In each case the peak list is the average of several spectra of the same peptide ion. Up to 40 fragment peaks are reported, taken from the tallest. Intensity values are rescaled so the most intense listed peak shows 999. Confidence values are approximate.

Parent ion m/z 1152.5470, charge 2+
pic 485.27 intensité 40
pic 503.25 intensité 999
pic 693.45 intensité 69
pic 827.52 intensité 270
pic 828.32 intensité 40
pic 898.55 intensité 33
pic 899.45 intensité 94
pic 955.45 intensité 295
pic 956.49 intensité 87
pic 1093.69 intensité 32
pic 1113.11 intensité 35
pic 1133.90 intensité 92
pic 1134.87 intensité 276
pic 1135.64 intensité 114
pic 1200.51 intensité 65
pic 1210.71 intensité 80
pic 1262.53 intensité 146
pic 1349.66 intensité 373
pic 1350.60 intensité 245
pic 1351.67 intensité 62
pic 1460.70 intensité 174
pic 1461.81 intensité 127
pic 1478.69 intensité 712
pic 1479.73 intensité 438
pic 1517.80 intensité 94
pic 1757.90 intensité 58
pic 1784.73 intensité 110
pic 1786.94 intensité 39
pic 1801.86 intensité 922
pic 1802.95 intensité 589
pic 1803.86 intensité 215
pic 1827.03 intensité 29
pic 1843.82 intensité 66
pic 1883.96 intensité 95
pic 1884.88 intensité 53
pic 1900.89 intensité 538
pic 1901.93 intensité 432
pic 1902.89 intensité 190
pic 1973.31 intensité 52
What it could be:
* [iTRAQ8plex]-VGSYDESWC[Carbamidomethyl]QGLDGLASR	very likely
Mods: an iTRAQ 8-plex tag on the N-terminus and carbamidomethylation on C9 | Share of listed intensity explained: 79% | Cleavages seen: 6 of 17 | From protein: Fructose-bisphosphate aldolase 1, chloroplastic (FBA1, Q9SJU4) | Taxon: Arabidopsis thaliana | Order not shown by the fragments: S3-D5, W8-D13, G14-R18
What each peak is: 485.27 [y5-18], 503.25 [y5], 693.45 [b4-18], 898.55 [y9-18], 899.45 [y9-17], 955.45 [b6], 956.49 [b6 M+1], 1200.51 [a8], 1210.71 [b8-18], 1262.53 [y11], 1349.66 [y12], 1350.60 [y12 M+1], 1460.70 [y13-18], 1461.81 [y13-18 M+1], 1478.69 [y13], 1479.73 [y13 M+1], 1784.73 [b13-17], 1801.86 [b13], 1802.95 [b13 M+1], 1843.82 [y16], 1900.89 [y17], 1901.93 [y17 M+1]

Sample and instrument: Organism: Arabidopsis thaliana. Fragmentation used: CID. Fragment tolerance: 0.5 m/z.